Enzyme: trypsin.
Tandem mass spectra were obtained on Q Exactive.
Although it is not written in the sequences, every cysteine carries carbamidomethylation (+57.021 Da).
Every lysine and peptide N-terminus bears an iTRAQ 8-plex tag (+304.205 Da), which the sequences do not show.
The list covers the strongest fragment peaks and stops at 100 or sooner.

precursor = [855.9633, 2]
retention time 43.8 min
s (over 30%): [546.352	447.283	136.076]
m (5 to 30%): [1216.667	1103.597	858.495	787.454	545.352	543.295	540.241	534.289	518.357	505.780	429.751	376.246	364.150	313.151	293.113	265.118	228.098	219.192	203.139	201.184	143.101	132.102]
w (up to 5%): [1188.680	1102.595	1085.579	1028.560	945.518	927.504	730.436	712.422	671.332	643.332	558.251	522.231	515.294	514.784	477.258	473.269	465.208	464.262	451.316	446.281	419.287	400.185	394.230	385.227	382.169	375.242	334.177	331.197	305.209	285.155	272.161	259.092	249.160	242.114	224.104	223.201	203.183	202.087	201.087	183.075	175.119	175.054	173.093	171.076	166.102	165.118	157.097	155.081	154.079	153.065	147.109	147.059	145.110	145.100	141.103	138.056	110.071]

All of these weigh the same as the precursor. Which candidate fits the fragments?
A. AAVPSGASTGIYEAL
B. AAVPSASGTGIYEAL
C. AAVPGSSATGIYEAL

(A)
How many b and y ions does each candidate match? 11 for A, 9 for B and 9 for C.

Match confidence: 99%
Ion assignments:
  546.352 b3
  447.283 b2
  136.076 Y immonium
  293.113 YE internal
  1103.597 b10
  376.246 b1
  265.118 YE-CO internal
  518.357 a3
  858.495 b7
  132.102 y1
  787.454 b6
  313.151 PSGA internal
  1216.667 b11
  364.150 YEA internal
  203.139 y2
  419.287 a2
  305.209 intact tag
  224.104 PSG-H2O internal
  1085.579 b10-H2O
  945.518 b8
  730.436 b5
  927.504 b8-H2O
  183.075 EA-H2O internal
  1028.560 b9-H2O
  201.087 EA internal
  1188.680 a11
  173.093 EA-CO internal
  272.161 TGI internal
  242.114 PSG internal
  712.422 b5-H2O
  334.177 GIY internal